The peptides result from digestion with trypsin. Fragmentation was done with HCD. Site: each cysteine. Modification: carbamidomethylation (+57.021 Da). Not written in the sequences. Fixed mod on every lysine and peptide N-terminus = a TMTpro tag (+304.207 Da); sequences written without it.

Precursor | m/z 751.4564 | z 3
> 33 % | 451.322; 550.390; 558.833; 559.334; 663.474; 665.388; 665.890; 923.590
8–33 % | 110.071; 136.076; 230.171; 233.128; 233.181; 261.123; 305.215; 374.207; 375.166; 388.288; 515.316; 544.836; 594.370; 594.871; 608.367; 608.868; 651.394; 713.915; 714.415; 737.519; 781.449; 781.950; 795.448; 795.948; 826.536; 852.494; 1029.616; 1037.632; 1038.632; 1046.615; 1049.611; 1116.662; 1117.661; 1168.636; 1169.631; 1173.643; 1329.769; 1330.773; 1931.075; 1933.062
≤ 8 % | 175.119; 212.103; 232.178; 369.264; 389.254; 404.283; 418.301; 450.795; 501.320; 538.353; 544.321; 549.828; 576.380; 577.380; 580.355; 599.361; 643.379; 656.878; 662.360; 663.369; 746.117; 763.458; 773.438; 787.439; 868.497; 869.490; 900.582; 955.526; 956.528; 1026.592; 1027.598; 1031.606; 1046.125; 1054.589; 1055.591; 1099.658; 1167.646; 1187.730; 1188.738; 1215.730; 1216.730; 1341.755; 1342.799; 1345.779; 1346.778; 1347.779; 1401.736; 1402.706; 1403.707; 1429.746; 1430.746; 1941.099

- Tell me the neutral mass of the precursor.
  Taking the proton mass 1.00728 off the m/z and then multiplying by 3 gives 2251.347 Da.

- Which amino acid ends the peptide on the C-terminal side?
  K (lysine).

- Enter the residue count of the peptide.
  11 residues in total.

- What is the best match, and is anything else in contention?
  KYESVNPYIVK
Estimated confidence: 0.99

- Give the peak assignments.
  665.890 = b6(2+)+i, 550.390 = y2, 451.322 = y1, 665.388 = b6(2+), 663.474 = y3, 923.590 = y5, 559.334 = b4(2+)+i, 558.833 = b4(2+), 608.868 = b5(2+)+i, 714.415 = b7(2+)+i, 305.215 = whole tag, 608.367 = b5(2+), 515.316 = b3(2+), 1330.773 = b6+i, 713.915 = b7(2+), 826.536 = y4, 136.076 = Imm-Y, 1038.632 = y6+i, 374.207 = PYI internal, 1329.769 = b6, 1037.632 = y6, 737.519 = b1, 1117.661 = b4+i, 795.448 = b8(2+), 1116.662 = b4, 375.166 = NPY internal, 369.264 = b1(2+), 1216.730 = b5+i, 1188.738 = a5+i, 1215.730 = b5, 1187.730 = a5, 656.878 = b6-17(2+), 599.361 = b5-18(2+), 450.795 = b2(2+), 549.828 = b4-18(2+), 900.582 = b2

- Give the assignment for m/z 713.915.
  You are looking at b7(2+) at m/z 713.915, which corresponds to the first 7 residues (KYESVNP), charge 2+.